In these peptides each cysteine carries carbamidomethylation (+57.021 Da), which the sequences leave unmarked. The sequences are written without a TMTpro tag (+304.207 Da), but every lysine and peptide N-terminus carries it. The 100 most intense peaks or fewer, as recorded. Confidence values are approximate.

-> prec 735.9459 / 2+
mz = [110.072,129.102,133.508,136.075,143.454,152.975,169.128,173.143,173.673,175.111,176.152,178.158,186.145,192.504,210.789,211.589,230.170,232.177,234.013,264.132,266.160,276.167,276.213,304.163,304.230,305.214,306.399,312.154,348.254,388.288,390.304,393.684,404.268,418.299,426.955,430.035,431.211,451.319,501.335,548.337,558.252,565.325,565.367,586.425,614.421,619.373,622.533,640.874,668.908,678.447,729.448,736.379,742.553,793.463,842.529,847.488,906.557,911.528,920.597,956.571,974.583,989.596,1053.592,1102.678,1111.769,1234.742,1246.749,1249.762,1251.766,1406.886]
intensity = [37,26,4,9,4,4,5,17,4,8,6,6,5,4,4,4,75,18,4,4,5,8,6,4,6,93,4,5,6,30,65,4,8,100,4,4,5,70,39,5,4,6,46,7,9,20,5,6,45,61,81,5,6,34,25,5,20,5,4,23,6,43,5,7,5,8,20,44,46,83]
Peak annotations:
451.32: y1
565.37: y2
678.45: y3
906.56: y5
1053.59: y6
418.30: b1
548.34: y2-NH3
989.60: y6-CH4SO
501.34: b2-CH4SO
614.42: b3-CH4SO
729.45: b4-CH4SO
842.53: b5-CH4SO
956.57: b6-CH4SO
390.30: a1
305.21: tag ion
Sequences that fit:
1. LM(ox)LDLNK (0.99)
Mods: oxidation on M2; Chemical formula: C53[13C]14H117N11[15N]4O18S; Precursor error: -0.0 ppm; Bonds covered: 5 of 6; Organism: Homo sapiens

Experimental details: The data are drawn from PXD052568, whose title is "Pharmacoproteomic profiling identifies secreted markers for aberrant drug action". Biological source: Homo sapiens. Sample conditions: strain: HepaRG. Proteins were proteolysed with trypsin.